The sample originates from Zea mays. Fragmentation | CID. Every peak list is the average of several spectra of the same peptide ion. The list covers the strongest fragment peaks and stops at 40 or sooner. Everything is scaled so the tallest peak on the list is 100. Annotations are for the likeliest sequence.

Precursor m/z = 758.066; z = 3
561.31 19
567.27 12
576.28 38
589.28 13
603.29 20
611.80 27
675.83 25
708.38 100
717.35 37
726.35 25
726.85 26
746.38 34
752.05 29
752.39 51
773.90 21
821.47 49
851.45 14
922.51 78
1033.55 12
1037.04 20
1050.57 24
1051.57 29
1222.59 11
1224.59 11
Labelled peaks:
* 561.31 = y5
* 708.38 = y6
* 821.47 = y7
* 922.51 = y8
* 1050.57 = y9
* 851.45 = b8
* 576.28 = b11^2
* 1222.59 = b12
* 611.80 = b12^2
* 675.83 = b13^2
* 726.35 = b14^2
* 1033.55 = y9-NH3
* 567.27 = b11-H2O^2
* 603.29 = b12-NH3^2
* 717.35 = b14-H2O^2
* 773.90 = b15-H2O^2
* 752.05 = precursor-H2O^3
* 752.39 = precursor-NH3^3
* 726.85 = b14^2+i
* 1051.57 = y9+i
Putative IDs: {"EASILHSIENGAQTLFDIVSK": "90%"}
Modifications: none | Theoretical neutral mass: 2271.1747 Da